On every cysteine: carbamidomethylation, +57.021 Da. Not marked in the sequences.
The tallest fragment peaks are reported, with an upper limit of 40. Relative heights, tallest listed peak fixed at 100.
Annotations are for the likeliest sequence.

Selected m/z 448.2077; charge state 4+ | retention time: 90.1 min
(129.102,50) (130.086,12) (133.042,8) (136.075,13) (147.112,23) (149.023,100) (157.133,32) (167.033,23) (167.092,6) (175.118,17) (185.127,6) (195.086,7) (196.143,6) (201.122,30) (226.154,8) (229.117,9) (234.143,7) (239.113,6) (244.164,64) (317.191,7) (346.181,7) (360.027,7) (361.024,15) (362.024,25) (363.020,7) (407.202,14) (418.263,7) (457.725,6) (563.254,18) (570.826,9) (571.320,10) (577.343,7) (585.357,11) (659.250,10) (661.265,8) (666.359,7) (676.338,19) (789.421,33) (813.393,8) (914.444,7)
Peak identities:
| m/z | ion |
|---|---|
| 175.118 | y1 +R |
| 563.254 | y4 +DWS |
| 676.338 | y5 +L |
| 813.393 | y6 +H |
| 407.202 | y6(2+) |
| 914.444 | y7 +T |
| 457.725 | y7(2+) |
| 133.042 | a1 |
Putative IDs:
1) CTGHSSFVTHLDWSR (90%)
PTMs: only the fixed ones | Formula: C77H112N24O24S | Calculated monoisotopic mass: 1788.8002 Da | Matched intensity: 14% | From protein: EMAP like 2 (EML2, A0A671WED7) | Measured neutral mass: 1788.802 Da

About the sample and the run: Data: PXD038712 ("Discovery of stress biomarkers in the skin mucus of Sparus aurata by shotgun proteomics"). Species sampled: Sparus aurata. Gilthead seabream were exposed to mild and more intense levels of different stressors (overcrowding, repeated net-handling, hypoxia) in triplicate tanks, with four fish per tank sampled. Skin mucus proteomes were profiled by shotgun proteomics to find minimally invasive stress biomarkers and stress-related pathway changes. Sample conditions: material: skin mucus; treatment: hypoxia. For digestion, trypsin was used. The measurements were made on Q Exactive.